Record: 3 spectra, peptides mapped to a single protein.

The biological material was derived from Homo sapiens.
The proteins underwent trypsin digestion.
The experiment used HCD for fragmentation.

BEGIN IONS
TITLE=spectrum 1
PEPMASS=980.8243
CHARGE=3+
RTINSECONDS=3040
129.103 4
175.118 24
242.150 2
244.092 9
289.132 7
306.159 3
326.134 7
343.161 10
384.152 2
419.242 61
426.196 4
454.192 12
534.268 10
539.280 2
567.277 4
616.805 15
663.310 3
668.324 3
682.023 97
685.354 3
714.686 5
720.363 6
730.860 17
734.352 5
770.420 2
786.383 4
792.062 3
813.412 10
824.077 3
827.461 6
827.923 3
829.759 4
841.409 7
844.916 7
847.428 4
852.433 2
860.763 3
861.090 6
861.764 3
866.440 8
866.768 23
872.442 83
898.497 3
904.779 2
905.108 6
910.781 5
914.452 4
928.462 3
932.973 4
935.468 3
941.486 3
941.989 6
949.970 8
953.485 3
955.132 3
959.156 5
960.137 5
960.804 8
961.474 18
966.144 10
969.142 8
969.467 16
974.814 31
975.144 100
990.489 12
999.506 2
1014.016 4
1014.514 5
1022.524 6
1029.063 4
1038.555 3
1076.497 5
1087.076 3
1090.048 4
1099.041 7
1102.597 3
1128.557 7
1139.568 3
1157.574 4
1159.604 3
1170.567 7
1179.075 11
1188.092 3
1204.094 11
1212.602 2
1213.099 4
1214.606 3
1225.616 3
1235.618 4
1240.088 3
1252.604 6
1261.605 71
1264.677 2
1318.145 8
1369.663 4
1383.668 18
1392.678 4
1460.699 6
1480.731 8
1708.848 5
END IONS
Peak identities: y1 (175.118), internal-QL (242.150), internal-DQ (244.092), y2-NH3 (289.132), y2 (306.159), b3 (326.134), internal-VDQ (343.161), y3 (419.242), a4 (426.196), b4 (454.192), y4 (534.268), a5 (539.280), b5 (567.277), y10^2+ (616.805), y5 (663.310), b6 (668.324), y12^2+ (730.860), y6 (734.352), y13-H2O^2+ (786.383), y14^2+ (844.916), y7 (847.428), y22^3+ (872.442), y23^3+ (910.781), y15-NH3^2+ (914.452), b16^2+ (932.973), y16-NH3^2+ (949.970), y8 (961.474), parent-H2O^3+ (974.814), parent-NH3^3+ (975.144), b17^2+ (990.489), y17-NH3^2+ (1014.016), y17-NH3^2+ M+1 (1014.514), y17^2+ (1022.524), y9 (1076.497), y19-NH3^2+ (1128.557), b20^2+ (1139.568), y20-NH3^2+ (1179.075), b21^2+ (1204.094), b22^2+ (1261.605), b23^2+ (1318.145), b24^2+ (1383.668), y12 (1460.699), b13 (1480.731), b15 (1708.848)
Best candidate: [-17.0265]-QVDQLTNDKARVEVERDNLAEDIMR
How sure: 99%

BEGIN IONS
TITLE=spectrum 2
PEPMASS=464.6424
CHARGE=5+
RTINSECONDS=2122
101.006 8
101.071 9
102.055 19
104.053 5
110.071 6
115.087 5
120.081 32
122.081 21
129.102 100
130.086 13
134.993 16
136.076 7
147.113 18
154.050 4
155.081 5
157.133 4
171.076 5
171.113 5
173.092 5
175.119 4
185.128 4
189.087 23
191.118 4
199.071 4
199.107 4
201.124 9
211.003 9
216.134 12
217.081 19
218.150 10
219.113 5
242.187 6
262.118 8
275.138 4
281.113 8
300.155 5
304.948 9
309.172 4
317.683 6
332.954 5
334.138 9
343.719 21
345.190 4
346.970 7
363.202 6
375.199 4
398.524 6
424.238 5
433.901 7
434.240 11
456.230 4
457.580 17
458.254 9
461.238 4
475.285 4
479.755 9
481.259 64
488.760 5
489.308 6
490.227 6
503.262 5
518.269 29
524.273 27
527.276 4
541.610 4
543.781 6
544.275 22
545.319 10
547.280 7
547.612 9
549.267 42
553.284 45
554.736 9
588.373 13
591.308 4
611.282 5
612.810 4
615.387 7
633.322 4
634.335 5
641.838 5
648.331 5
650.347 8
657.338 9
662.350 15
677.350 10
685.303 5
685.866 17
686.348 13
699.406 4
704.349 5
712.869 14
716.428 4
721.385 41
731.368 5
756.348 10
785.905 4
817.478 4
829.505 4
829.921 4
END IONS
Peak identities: Imm-Q (101.071), Imm-E (102.055), Imm-F (120.081), y1-H2O (129.102), y1-NH3 (130.086), y1 (147.113), internal-AL-CO (157.133), internal-AL (185.128), internal-SE-CO (189.087), internal-FA-CO (191.118), internal-SE-H2O (199.071), b2-NH3 (199.107), y2-NH3 (201.124), b2 (216.134), internal-SE (217.081), y2 (218.150), internal-FA (219.113), b5^2+ (275.138), internal-ADL (300.155), internal-FAD (334.138), y6^2+ (343.719), b3-H2O (345.190), b3 (363.202), b7^2+ (375.199), y11^3+ (433.901), b4 (434.240), internal-ANRN (456.230), y12^3+ (457.580), y8^2+ (458.254), parent-NH3^5+ (461.238), y13^3+ (481.259), y14^3+ (524.273), b5 (549.267), y15^3+ (553.284), y5 (615.387), y11-NH3^2+ (641.838), y11^2+ (650.347), b6 (662.350), y12-NH3^2+ (677.350), y12^2+ (685.866), y13-NH3^2+ (712.869), y13^2+ (721.385), b7-H2O (731.368), y14^2+ (785.905)
Best candidate: SKFADLSEAANRNNDALRQAK
How sure: 99%

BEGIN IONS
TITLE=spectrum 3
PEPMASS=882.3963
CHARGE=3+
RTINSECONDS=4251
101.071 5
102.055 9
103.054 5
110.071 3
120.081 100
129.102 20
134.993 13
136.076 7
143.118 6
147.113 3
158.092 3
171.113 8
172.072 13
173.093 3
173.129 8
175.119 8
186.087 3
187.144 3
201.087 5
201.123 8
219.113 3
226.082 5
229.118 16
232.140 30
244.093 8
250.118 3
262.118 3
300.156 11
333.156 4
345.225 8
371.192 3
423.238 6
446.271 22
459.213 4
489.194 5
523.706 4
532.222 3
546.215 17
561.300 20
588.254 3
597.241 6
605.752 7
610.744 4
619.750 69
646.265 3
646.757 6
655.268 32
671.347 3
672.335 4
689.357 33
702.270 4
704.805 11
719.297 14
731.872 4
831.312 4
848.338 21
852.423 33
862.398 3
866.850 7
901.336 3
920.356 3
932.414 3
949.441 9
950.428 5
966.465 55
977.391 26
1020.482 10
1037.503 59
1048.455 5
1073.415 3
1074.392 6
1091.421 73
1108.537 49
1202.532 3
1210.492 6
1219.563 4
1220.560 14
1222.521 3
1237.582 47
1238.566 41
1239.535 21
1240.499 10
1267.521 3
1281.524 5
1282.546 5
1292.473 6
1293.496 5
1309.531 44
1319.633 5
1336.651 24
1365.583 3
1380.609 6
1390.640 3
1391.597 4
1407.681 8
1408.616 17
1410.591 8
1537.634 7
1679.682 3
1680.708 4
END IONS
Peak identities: Imm-Q (101.071), Imm-E (102.055), Imm-F (120.081), Imm-Y (136.076), internal-AV-CO (143.118), y1-NH3 (158.092), internal-AV (171.113), b1 (172.072), internal-EA-CO (173.093), y1 (175.119), internal-AN (186.087), internal-EA (201.087), internal-VE-CO (201.123), internal-FA (219.113), internal-EN-H2O (226.082), internal-VE (229.118), y2 (232.140), internal-EN (244.093), internal-NF (262.118), internal-AVE (300.156), internal-NFA (333.156), y3 (345.225), internal-AVEA (371.192), y4 (446.271), b3 (459.213), b7^2+ (489.194), b8^2+ (546.215), y5 (561.300), b4 (588.254), b9-H2O^2+ (610.744), b9^2+ (619.750), b10-H2O^2+ (646.265), b10-NH3^2+ (646.757), b10^2+ (655.268), y6-H2O (671.347), y6-NH3 (672.335), y6 (689.357), b5-NH3 (702.270), b11^2+ (704.805), b5 (719.297), b6-NH3 (831.312), b6 (848.338), y7 (852.423), y8-NH3 (949.441), y8 (966.465), b7 (977.391), y9-NH3 (1020.482), y9 (1037.503), b8-H2O (1073.415), b8-NH3 (1074.392), b8 (1091.421), y10 (1108.537), y11-H2O (1219.563), y11-NH3 (1220.560), y11 (1237.582), b10 (1309.531), y12-NH3 (1319.633), y12 (1336.651), y13 (1407.681), b12 (1537.634)
Best candidate: [+43.0058]-QMREMEENFAVEAANYQDTIGR
How sure: 99%

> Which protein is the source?
Vimentin (VIM, P08670).

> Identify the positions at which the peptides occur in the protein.
QVDQLTNDKARVEVERDNLAEDIMR (160-184), SKFADLSEAANRNNDALRQAK (293-313), QMREMEENFAVEAANYQDTIGR (343-364).

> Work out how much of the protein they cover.
Covered: 68 of 466 residues = 15%.